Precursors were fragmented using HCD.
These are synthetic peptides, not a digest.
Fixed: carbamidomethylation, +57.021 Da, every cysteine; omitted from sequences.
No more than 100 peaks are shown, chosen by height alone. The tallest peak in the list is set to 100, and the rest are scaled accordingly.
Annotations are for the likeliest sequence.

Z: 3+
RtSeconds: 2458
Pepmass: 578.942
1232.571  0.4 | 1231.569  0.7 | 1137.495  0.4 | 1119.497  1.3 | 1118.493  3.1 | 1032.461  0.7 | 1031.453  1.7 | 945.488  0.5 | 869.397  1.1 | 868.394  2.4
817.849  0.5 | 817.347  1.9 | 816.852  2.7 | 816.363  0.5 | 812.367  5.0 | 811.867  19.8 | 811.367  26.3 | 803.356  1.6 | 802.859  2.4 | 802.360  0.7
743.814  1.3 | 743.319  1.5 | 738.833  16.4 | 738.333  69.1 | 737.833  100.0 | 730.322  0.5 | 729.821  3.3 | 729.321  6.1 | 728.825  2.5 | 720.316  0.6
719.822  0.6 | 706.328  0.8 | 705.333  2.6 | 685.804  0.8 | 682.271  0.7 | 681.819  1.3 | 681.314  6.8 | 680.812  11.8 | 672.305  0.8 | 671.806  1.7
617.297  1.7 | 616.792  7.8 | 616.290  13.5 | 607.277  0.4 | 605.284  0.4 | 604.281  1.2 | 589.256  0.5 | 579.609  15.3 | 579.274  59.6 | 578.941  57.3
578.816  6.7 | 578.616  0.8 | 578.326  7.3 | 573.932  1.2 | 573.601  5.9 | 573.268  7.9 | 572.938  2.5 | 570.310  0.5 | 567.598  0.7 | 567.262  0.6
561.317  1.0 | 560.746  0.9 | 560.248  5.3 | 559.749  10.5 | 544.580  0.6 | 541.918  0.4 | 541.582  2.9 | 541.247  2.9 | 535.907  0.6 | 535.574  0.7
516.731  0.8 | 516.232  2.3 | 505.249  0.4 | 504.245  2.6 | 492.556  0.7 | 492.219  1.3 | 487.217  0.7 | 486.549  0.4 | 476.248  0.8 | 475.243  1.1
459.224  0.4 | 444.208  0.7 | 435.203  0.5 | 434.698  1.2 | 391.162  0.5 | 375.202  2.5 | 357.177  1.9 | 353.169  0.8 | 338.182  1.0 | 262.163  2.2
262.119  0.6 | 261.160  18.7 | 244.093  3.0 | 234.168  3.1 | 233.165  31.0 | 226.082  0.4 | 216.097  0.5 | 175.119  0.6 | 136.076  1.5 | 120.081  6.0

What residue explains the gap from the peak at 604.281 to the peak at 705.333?
The step is 101.052; threonine (T) has residue mass 101.048 and matches it.

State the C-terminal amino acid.
The residue is arginine (R).

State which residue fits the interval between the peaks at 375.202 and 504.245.
With a residue mass of 129.043, glutamate (E) matches the gap of 129.043.

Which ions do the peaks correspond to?
immonium F at 120.081 | immonium Y at 136.076 | y1 at 175.119 | internal-NE-28 at 216.097 | internal-NE-18 at 226.082 | a2 at 233.165 | a2 iso1 at 234.168 | internal-NE at 244.093 | b2 at 261.160 | internal-FN at 262.119 | b2 iso1 at 262.163 | y2 at 338.182 | y5^2+ at 353.169 | internal-NEL at 357.177 | b3 at 375.202 | internal-FNE at 391.162 | y6^2+ at 434.698 | y6^2+ iso1 at 435.203 | internal-NELS at 444.208 | y3 at 475.243 | a4 at 476.248 | b4-17 at 487.217 | b4 at 504.245 | b4 iso1 at 505.249 | y7^2+ at 516.232 | y7^2+ iso1 at 516.731 | y12^3+ at 541.247 | y12^3+ iso1 at 541.582 | y12^3+ iso2 at 541.918 | y8^2+ at 559.749 | y8^2+ iso1 at 560.248 | y8^2+ iso2 at 560.746 | prec-18^3+ at 572.938 | prec-17^3+ at 573.268 | prec-17^3+ iso1 at 573.601 | prec-17^3+ iso2 at 573.932 | prec^3+ at 578.941 | prec^3+ iso1 at 579.274 | prec^3+ iso2 at 579.609 | y4 at 604.281 | y4 iso1 at 605.284 | y9^2+ at 616.290 | y9^2+ iso1 at 616.792 | y9^2+ iso2 at 617.297 | y10-18^2+ at 671.806 | y10-18^2+ iso1 at 672.305 | y10^2+ at 680.812 | y10^2+ iso1 at 681.314 | y10^2+ iso2 at 681.819 | y5 at 705.333 | y11-18^2+ at 728.825 | y11-17^2+ at 729.321 | y11-17^2+ iso1 at 729.821 | y11-17^2+ iso2 at 730.322 | y11^2+ at 737.833 | y11^2+ iso1 at 738.333 | y11^2+ iso2 at 738.833 | y12-18^2+ at 802.360 | y12-17^2+ at 802.859 | y12-17^2+ iso1 at 803.356 | y12^2+ at 811.367 | y12^2+ iso1 at 811.867 | y12^2+ iso2 at 812.367 | y6 at 868.394 | y6 iso1 at 869.397 | y7 at 1031.453 | y7 iso1 at 1032.461 | y8 at 1118.493 | y8 iso1 at 1119.497 | y9 at 1231.569 | y9 iso1 at 1232.571

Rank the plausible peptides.
LFNELSYYTEHYR [very high, 99%]